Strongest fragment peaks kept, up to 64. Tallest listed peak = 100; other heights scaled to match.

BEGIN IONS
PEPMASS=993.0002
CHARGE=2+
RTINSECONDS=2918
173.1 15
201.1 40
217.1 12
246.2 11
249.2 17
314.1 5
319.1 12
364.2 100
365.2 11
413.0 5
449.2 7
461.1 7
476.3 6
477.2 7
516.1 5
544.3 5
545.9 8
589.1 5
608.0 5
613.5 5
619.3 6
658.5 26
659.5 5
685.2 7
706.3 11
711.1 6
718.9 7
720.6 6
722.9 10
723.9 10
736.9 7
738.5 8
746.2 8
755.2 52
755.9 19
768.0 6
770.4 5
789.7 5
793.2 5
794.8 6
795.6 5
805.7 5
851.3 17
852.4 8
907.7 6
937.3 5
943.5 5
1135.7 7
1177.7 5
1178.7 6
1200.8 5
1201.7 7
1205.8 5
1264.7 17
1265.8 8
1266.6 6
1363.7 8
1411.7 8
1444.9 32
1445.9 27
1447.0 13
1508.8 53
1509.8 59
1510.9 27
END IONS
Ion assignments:
a2+: 173.1
b2+: 201.1
y2+: 246.2
b3+: 364.2
b3+ isotope: 365.2
b4+: 477.2
y5-NH3+: 544.3
y6+: 658.5
y6+ isotope: 659.5
y12++: 706.3
y13++: 755.2
y10+: 1177.7
y11+: 1264.7
y11+ isotope: 1265.8
y12+: 1411.7
y13+: 1508.8
y13+ isotope: 1509.8
Interpretation: SIYIPFSEQM(ox)DPTTLVK
Estimated probability: 99%
Alternative assignments: -
Modifications: oxidation on M10
Formula: C90H141N19O29S
Error: -0.2 ppm
Protein match: SLH domain-containing protein (Ccel_3398, B8I1Q1)
Organism: Ruminiclostridium cellulolyticum
Precursor neutral mass: 1983.986 Da
Peptide ends: one end was not made by the enzyme

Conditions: The sample: organism: Ruminiclostridium cellulolyticum + Desulfovibrio vulgaris + Methanospirillum hungatei + Methanosaeta concilii; strain: H10 + Hildenborough + JF-1 + GP6; material: cells (quad-culture cell pellet); medium: modified VM medium with 10 g/L cellulose. The sample was digested using trypsin. Fragmentation by HCD; spectra measured on LTQ Orbitrap Elite. Fragments were measured at unit resolution, so match them within 0.5 m/z.